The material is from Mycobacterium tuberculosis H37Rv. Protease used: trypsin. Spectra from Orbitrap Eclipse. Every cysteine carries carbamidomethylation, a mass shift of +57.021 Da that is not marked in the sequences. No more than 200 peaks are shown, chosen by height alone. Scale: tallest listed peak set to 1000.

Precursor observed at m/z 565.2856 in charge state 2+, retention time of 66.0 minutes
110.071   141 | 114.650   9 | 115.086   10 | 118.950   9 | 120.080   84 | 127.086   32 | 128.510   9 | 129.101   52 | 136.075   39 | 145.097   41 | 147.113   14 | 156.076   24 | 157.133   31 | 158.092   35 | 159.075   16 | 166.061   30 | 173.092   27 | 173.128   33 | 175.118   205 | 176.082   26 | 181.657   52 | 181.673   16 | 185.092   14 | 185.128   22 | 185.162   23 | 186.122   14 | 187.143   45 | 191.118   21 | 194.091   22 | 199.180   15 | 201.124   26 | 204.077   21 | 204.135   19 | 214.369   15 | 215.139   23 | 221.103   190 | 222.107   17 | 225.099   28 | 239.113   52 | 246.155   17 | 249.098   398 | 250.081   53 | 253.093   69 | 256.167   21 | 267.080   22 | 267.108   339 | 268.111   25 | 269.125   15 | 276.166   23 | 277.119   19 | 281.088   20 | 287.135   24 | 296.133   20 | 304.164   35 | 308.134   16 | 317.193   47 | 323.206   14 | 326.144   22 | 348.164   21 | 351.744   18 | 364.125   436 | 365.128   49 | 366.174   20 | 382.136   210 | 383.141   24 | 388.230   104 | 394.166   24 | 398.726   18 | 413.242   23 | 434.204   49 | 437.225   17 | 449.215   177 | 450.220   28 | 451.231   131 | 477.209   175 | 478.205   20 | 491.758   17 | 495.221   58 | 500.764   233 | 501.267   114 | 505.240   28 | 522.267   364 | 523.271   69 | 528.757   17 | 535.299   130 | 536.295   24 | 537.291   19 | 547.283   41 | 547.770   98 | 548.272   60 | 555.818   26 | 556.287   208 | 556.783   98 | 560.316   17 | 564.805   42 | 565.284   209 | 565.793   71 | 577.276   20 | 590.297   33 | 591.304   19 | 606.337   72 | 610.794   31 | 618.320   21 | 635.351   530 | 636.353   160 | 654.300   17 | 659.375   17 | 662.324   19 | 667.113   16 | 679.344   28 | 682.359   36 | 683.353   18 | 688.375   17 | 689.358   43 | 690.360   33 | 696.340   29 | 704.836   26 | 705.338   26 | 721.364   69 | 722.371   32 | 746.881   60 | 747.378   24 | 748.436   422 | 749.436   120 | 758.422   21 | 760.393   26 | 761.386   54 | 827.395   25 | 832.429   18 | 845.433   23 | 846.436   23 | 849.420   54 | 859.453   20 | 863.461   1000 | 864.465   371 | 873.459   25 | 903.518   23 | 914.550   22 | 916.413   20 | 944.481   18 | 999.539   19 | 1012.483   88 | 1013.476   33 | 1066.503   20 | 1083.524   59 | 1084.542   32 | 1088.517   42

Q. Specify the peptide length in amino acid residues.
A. Peptide length = 9 residues.

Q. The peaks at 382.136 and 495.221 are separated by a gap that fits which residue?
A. The step is 113.085; leucine or isoleucine (L/I) has residue mass 113.084 and matches it.

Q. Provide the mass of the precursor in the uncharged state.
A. Mass (neutral) 1128.557 Da, computed as (m/z − 1.00728) × 2.

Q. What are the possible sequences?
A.
  EHDILAFER, confident

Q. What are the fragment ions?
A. 863.461 y7, 635.351 y5, 364.125 b3-H2O, 748.436 y6, 249.098 b2-H2O, 864.465 y7 13C, 522.267 y4, 267.108 b2, 500.764 y8 2+, 382.136 b3, 565.284 precursor 2+, 175.118 y1, 477.209 b4-H2O, 636.353 y5 13C, 110.071 immonium H, 451.231 y3, 749.436 y6 13C, 501.267 y8 2+ 13C, 120.080 immonium F, 523.271 y4 13C, 253.093 internal-HD, 495.221 b4, 239.113 a2, 365.128 b3-H2O 13C, 434.204 y3-NH3, 304.164 y2, 158.092 y1-NH3, 590.297 b5-H2O, 157.133 internal-LA-CO, 679.344 b6, 505.240 y4-NH3, 225.099 internal-HD-CO, 268.111 b2 13C, 383.141 b3 13C, 287.135 y2-NH3, 413.242 internal-DILA, 185.128 internal-LA, 618.320 y5-NH3, 366.174 internal-HDI, 591.304 b5-H2O 13C, 277.119 internal-FE, 491.758 y8-H2O 2+

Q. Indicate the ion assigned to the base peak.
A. The m/z 863.461 peak is y7, meaning the last 7 residues (DILAFER), charge 1+.

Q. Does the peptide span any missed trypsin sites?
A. No, none.

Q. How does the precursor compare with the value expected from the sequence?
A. We calculate m/z 565.2855, so the error is +0.2 ppm.